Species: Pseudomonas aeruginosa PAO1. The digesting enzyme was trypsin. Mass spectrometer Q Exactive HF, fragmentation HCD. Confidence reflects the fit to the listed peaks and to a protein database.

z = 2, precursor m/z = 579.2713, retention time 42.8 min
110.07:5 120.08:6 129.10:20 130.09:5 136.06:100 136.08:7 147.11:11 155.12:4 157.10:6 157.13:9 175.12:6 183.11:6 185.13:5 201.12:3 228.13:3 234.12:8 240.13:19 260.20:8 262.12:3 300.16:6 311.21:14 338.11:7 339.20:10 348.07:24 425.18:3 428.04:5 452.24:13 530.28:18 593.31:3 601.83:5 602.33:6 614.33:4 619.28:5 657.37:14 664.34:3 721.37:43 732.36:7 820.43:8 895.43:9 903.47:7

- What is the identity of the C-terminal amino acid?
  Residue: arginine (R).

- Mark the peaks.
  175.12 is y1 +R, 593.31 is y5, 664.34 is y6 +A, 721.37 is y7 +G, 820.43 is y8 +V, 157.10 is b2 +GV, 338.11 is b3 +T[+79.9663], 657.37 is y7-64, 903.47 is y9-98, 452.24 is y9-98^2, 240.13 is b3-98, 339.20 is b4-98, 129.10 is a2, 530.28 is prec-98^2, 228.13 is int(VGA)

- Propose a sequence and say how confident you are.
  #1 GVT[+79.9663]VGAM[+15.9949]TGLR (confidence 99%)

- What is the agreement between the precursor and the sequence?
  By calculation the m/z is 579.2729, which means an error of -2.7 ppm.

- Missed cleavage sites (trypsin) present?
  None present.

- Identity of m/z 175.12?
  At m/z 175.12: y1, corresponding to the last residue (R), charge 1+.

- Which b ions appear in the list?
  b2 and b3.